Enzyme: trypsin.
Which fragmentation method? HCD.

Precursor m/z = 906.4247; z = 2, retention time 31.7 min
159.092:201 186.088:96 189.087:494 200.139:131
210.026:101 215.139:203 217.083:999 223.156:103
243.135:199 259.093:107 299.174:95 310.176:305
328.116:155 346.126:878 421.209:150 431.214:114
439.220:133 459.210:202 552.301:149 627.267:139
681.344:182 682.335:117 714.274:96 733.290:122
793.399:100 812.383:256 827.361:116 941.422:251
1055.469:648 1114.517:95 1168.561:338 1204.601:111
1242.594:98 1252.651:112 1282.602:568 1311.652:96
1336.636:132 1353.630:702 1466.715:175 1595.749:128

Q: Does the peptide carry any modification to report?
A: No, none.

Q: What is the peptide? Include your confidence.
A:
#1 SEELANLNEMELEYK | 99%

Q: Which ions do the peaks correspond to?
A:
- 217.083: b2
- 346.126: b3
- 1353.630: y11
- 1055.469: y8
- 1282.602: y10
- 189.087: a2
- 1168.561: y9
- 310.176: y2
- 812.383: y6
- 941.422: y7
- 215.139: EL-CO internal
- 459.210: b4
- 243.135: EL internal
- 681.344: y5
- 1466.715: y12
- 328.116: b3-H2O
- 421.209: y3-H2O
- 552.301: y4
- 627.267: b6-NH3
- 439.220: y3
- 1595.749: y13
- 431.214: a4
- 259.093: EE internal
- 186.088: AN internal